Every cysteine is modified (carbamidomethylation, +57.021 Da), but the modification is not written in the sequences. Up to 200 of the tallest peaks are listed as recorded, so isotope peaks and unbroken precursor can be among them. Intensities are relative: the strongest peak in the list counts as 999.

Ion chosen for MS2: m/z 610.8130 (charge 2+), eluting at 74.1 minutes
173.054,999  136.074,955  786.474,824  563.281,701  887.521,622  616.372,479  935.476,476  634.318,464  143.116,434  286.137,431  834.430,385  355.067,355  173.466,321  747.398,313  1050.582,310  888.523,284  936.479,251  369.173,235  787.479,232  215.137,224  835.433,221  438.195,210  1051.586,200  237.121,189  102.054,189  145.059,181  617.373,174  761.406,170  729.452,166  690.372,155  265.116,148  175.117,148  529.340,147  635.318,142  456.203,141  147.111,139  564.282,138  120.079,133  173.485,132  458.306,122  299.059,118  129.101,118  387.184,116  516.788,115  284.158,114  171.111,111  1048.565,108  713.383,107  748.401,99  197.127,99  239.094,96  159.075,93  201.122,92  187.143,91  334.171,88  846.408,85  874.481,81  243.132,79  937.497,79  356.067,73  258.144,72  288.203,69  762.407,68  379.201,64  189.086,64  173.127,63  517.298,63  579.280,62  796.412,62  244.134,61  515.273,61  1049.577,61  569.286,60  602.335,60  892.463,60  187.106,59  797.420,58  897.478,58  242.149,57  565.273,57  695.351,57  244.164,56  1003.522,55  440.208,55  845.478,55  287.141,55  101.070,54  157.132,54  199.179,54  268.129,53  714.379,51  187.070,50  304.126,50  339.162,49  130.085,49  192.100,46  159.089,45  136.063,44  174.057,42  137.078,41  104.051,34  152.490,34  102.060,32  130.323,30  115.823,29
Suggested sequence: (+43.01)-EITSLAPSTMK (0.90)
Modified residues: carbamylation on the N-terminus; Calculated monoisotopic mass: 1219.6118 Da; Mass error: -0.3 ppm; Explained intensity: 37%; Cleavages seen: 8 of 10; Observed mass: 1219.611 Da; Residues whose order the peaks leave open: P7-S8, T9-M10
Explained peaks: 102.054 (E immonium), 104.051 (M immonium), 129.101 (y1-H2O), 130.085 (y1-NH3), 145.059 (a1), 147.111 (y1), 173.054 (b1), 258.144 (a2), 268.129 (b2-H2O), 286.137 (b2), 287.141 (b2 isotope), 369.173 (b3-H2O), 379.201 (y3), 387.184 (b3), 456.203 (b4-H2O), 563.281 (y5), 564.282 (y5 isotope), 569.286 (b5-H2O), 634.318 (y6), 635.318 (y6 isotope), 747.398 (y7), 748.401 (y7 isotope), 834.430 (y8), 835.433 (y8 isotope), 935.476 (y9), 936.479 (y9 isotope), 1048.565 (y10), 1049.577 (y10 isotope)

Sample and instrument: The sample was obtained from Labeo rohita. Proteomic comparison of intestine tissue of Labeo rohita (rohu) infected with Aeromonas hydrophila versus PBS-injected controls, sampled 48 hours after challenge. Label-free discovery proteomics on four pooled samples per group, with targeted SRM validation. Sample conditions: material: intestine tissue; treatment: vehicle (PBS injection); time: 48 hours post infection. Digestion of the proteins employed trypsin. Run on Orbitrap Fusion, fragmented with HCD.